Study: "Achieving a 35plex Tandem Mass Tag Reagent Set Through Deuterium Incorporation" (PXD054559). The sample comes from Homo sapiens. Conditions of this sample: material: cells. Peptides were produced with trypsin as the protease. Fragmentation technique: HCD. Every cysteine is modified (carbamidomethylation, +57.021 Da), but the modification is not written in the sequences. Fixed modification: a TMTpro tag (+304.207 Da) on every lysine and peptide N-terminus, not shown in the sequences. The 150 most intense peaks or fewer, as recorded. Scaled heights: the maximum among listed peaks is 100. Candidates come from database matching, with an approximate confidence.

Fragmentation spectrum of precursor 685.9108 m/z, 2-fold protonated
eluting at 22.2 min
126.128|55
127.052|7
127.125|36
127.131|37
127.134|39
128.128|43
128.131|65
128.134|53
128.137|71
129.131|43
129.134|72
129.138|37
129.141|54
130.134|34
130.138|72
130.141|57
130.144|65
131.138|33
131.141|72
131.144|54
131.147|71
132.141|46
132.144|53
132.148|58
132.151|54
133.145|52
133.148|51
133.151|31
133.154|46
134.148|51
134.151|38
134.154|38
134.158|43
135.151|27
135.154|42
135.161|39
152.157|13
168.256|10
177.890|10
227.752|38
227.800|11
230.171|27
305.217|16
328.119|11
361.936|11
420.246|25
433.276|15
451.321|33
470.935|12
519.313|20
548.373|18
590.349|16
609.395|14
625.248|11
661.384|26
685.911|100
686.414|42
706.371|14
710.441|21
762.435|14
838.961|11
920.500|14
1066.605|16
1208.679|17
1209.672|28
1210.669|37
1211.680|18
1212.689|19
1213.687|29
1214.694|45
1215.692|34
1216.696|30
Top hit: DVAATASK
Estimated confidence: very high
Other possibilities: none in contention
Mods: only the fixed ones; Molecular formula: C47[13C]14H105N11[15N]4O19; Calculated mass: 1369.8062 Da; Mass error: +0.6 ppm; Share of listed intensity explained: 81%; Cleavages seen: 6 of 7; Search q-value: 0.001; Organism: Homo sapiens; Stretches of unproven order: A6-S7
Peak annotations:
tag reporter: 126.128
tag reporter: 127.125
tag reporter: 127.131
tag reporter: 127.134
tag reporter: 128.128
tag reporter: 128.131
tag reporter: 128.134
tag reporter: 128.137
tag reporter: 129.131
tag reporter: 129.134
tag reporter: 129.138
tag reporter: 129.141
tag reporter: 130.134
tag reporter: 130.138
tag reporter: 130.141
tag reporter: 130.144
tag reporter: 131.138
tag reporter: 131.141
tag reporter: 131.144
tag reporter: 131.147
tag reporter: 132.141
tag reporter: 132.144
tag reporter: 132.148
tag reporter: 132.151
tag reporter: 133.145
tag reporter: 133.148
tag reporter: 133.151
tag reporter: 133.154
tag reporter: 134.148
tag reporter: 134.151
tag reporter: 134.154
tag reporter: 134.158
tag reporter: 135.151
tag reporter: 135.154
tag reporter: 135.161
whole tag: 305.217
b1: 420.246
y1: 451.321
b2: 519.313
b3: 590.349
y3: 609.395
b4: 661.384
p++: 685.911
p++ isotope: 686.414
y4: 710.441
b5: 762.435
b7: 920.500